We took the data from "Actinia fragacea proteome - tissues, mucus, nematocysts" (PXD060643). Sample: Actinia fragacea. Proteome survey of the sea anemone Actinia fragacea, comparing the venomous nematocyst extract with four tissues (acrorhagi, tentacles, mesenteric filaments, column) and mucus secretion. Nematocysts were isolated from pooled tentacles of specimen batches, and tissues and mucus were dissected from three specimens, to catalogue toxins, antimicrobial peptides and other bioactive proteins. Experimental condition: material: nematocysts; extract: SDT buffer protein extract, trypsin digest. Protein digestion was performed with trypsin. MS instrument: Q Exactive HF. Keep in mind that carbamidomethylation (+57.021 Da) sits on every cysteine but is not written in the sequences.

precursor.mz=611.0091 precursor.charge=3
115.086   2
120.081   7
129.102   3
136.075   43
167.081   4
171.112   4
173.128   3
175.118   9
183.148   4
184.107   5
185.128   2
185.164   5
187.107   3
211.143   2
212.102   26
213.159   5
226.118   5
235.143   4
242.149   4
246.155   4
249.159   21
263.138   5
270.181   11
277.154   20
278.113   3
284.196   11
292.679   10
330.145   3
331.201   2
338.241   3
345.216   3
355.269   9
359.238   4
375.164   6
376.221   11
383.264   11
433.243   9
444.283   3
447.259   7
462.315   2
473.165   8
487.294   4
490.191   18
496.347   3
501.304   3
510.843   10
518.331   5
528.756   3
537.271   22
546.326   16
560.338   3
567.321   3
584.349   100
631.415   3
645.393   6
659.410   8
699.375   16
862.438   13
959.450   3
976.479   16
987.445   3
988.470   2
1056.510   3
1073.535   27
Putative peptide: IYVLGLVPNYDPQIAR [high, 98%]
PTMs: none | Calculated mass: 1830.0040 Da | Error: +0.8 ppm | Source protein: Uncharacterized protein LOC116307005 (LOC116307005, A0A6P8J4T9) | Position in protein: 2443-2458 | Measured neutral mass: 1830.005 Da | Stretches of unproven order: I1-Y2, L4-G5
Interpreted peaks:
- y5+, 584.349
- Imm-Y, 136.075
- y9+, 1073.535
- PN internal, 212.102
- y9++, 537.271
- a2+, 249.159
- b2+, 277.154
- PNYD internal, 490.191
- y8+, 976.479
- b5+, 546.326
- y6+, 699.375
- y7+, 862.438
- b3+, 376.221
- VLGL internal, 383.264
- VLG internal, 270.181
- LGL internal, 284.196
- y5++, 292.679
- y1+, 175.118
- YVLG internal, 433.243
- b6+, 659.410
- PNY internal, 375.164
- a5+, 518.331
- VL-CO internal, 185.164
- PQ internal, 226.118
- VL internal, 213.159
- PN-CO internal, 184.107
- YV internal, 263.138
- QI internal, 242.149
- y2+, 246.155
- y3+, 359.238
- y4+, 487.294
- YV-CO internal, 235.143
- LG internal, 171.112
- y9-NH3++, 528.756
- a6+, 631.415
- y5-NH3+, 567.321
- y9-NH3+, 1056.510
- NY internal, 278.113
- y8-NH3+, 959.450
- IA internal, 185.128